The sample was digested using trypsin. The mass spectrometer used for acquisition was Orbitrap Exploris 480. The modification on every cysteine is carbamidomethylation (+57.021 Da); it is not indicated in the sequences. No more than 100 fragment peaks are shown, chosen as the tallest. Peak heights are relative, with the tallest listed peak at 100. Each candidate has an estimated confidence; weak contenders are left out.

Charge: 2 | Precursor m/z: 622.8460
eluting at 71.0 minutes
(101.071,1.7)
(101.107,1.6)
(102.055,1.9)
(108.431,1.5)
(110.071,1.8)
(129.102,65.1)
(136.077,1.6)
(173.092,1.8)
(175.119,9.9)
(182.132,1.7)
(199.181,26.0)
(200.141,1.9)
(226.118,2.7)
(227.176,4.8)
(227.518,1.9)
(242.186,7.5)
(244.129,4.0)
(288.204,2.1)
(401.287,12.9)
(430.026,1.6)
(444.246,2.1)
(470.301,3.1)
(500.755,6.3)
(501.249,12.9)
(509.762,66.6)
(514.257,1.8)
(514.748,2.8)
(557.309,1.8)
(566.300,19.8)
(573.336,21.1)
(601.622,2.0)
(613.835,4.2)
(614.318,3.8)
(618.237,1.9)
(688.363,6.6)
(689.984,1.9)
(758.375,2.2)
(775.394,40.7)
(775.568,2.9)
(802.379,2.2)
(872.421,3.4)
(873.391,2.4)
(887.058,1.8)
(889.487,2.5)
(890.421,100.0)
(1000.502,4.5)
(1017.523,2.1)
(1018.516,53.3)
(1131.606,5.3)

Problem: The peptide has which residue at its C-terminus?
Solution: The residue is arginine (R).

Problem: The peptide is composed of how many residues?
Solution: The peptide is 11 residues long.

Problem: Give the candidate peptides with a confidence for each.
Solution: LLKDSDGDILR
Certainty: 0.99
Also possible: none

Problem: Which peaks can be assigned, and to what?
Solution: {"y(8)+": 890.421, "y(9)++": 509.762, "y(9)+": 1018.516, "y(7)+": 775.394, "a(2)+": 199.181, "y(5)+": 573.336, "y(10)++": 566.300, "y(9)-NH3++": 501.249, "y(3)+": 401.287, "y(1)+": 175.119, "internal LK": 242.186, "y(6)+": 688.363, "y(9)-H2O++": 500.755, "y(10)+": 1131.606, "b(2)+": 227.176, "y(9)-H2O+": 1000.502, "precursor-H2O++": 613.835, "internal KD": 244.129, "b(4)+": 470.301, "y(8)-NH3+": 873.391, "y(7)-NH3+": 758.375, "y(2)+": 288.204, "internal LKDS": 444.246, "imm K": 101.107}